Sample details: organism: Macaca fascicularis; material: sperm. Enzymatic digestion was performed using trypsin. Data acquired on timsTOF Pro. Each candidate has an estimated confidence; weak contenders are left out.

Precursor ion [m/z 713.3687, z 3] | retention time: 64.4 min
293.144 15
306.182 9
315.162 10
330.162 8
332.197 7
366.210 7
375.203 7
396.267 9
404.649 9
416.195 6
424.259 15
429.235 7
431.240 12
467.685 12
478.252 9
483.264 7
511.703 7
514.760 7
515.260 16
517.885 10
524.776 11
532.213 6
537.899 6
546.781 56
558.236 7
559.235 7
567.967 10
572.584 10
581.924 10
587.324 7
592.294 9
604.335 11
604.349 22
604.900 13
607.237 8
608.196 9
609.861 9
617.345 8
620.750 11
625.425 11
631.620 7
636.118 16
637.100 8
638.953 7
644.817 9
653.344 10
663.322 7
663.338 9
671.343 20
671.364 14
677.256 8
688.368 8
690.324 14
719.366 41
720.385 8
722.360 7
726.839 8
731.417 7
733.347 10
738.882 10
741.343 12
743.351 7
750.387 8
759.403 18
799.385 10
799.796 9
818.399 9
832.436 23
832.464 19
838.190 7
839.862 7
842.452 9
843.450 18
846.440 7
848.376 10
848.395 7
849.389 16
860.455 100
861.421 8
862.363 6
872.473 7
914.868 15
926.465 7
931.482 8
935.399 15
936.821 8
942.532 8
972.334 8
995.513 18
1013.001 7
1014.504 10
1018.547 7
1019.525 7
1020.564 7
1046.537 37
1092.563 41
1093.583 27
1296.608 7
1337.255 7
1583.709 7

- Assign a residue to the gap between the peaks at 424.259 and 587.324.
  Gap of 163.065 observed, consistent with residue mass 163.063 for tyrosine (Y).

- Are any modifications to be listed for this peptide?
  Yes, report deamidation on N13.

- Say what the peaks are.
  {"b8": 860.455, "y9++": 546.781, "y6": 719.366, "y9": 1092.563, "b9": 1046.537, "y5": 604.349, "b6-NH3": 671.343, "y7": 832.464, "y8": 995.513, "b7": 759.403, "b8-NH3": 843.450, "b9-NH3++": 515.260, "b4": 424.259, "b8-H2O": 842.452, "b11-H2O++": 644.817, "a4": 396.267, "b6": 688.368, "b9-H2O++": 514.760, "b5": 587.324, "a7": 731.417}

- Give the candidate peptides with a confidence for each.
  RPGIYTATWPYLN[Deamidated]WIASK, probability 98%

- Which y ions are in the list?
  y5, y6, y7, y8 and y9.